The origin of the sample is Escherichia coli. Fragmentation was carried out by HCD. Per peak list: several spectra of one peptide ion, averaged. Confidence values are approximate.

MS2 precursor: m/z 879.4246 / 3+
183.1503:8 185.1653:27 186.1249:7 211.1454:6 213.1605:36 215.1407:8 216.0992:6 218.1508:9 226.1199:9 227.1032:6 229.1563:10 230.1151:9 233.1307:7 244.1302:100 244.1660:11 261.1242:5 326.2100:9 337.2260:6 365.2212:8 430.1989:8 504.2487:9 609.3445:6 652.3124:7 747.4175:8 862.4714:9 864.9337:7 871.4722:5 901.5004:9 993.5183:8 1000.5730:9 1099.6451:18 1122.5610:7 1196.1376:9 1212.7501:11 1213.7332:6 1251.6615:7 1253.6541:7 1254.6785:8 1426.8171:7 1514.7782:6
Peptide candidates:
1. VIVPVHYAGVAC[+305.0682]EMDTIMALAK: probable, 90%
Elemental formula: C114H186N28O35S4 | Theoretical neutral mass: 2635.2518 Da | Share of listed intensity explained: 23% | Organism: Escherichia coli
Fragment ions: 185.1653: a2, 213.1605: b2, 218.1508: y2, 365.2212: y7-H2O²⁺, 862.4714: y8, 993.5183: y9, 1122.5610: y10